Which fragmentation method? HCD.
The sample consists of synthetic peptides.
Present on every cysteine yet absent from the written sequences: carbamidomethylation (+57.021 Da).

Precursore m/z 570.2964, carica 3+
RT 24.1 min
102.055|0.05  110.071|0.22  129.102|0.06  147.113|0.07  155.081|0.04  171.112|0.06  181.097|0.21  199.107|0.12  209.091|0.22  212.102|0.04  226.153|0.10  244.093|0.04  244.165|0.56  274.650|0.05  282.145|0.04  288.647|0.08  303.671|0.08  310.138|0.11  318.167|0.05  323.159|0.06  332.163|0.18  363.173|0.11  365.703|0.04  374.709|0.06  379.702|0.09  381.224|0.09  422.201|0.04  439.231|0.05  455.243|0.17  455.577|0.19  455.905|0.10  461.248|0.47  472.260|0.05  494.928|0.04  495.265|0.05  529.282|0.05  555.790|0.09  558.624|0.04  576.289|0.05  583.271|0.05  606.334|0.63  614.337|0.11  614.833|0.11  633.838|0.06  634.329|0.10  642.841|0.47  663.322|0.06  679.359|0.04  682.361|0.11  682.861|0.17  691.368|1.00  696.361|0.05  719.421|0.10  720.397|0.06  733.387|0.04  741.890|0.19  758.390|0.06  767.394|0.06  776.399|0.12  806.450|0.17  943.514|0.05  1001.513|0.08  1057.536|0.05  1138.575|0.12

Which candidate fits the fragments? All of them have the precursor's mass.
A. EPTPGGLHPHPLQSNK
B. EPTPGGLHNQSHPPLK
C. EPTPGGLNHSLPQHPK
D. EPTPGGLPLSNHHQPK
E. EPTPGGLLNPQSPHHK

C, EPTPGGLNHSLPQHPK. Matched fragment ions of the b and y series: 7 for A, 8 for B, 14 for C, 8 for D and 8 for E.

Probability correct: 99%
Matched peaks:
y1	147.113
y2	244.165
y3	381.224
y5	606.334
y5^2	303.671
y6	719.421
y7	806.450
y8	943.514
y8^2	472.260
y9^2	529.282
y11^2	614.337
y12^2	642.841
y13^2	691.368
y13^3	461.248
y14^2	741.890
y14^3	494.928
y1-H2O	129.102
y2-H2O	226.153
y12-H2O^2	633.838
y13-H2O^2	682.361
y13-NH3^2	682.861
y14-NH3^2	733.387
b2-H2O	209.091
b3-H2O	310.138
a1	102.055
a2	199.107
int. PG	155.081
int. GL	171.112
int. PGG	212.102
int. PGGLN	439.231
int. PGGLNH	576.289
imm. H	110.071
y14^3 iso1	495.265
y11^2 iso1	614.833